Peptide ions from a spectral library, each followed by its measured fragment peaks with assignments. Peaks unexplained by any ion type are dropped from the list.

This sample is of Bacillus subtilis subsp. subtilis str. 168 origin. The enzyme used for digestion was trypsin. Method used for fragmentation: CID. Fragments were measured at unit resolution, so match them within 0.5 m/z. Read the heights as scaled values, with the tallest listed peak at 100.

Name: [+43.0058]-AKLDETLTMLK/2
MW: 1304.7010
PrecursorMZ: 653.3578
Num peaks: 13
338.33 13 b(3)-H2O+
356.29 15 b(3)+
471.31 12 b(4)+
492.35 25 y(4)+
532.37 10 y(9)++
596.50 71 y(10)++
644.18 86 precursor-H2O++
706.59 22 y(6)+
835.52 29 y(7)+
950.57 100 y(8)+
951.57 20 y(8)+ isotope
1063.67 96 y(9)+
1064.67 18 y(9)+ isotope
Estimated probability: 85%

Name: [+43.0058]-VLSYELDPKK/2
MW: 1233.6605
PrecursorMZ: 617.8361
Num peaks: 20
256.15 13 b(2)+
325.26 10 b(3)-H2O+
343.22 18 b(3)+
372.27 64 y(3)+
487.45 32 y(4)+
488.36 37 b(4)-H2O+
489.33 16 b(4)-H2O+ isotope
490.44 21 y(8)++
546.63 49 y(9)++
600.43 100 y(5)+
608.71 31 precursor-H2O++
635.36 15 b(5)+
729.44 37 y(6)+
748.42 22 b(6)+
892.46 38 y(7)+
893.63 12 y(7)+ isotope
979.53 64 y(8)+
980.58 23 y(8)+ isotope
1092.61 20 y(9)+
1093.69 12 y(9)+ isotope
Estimated probability: 85%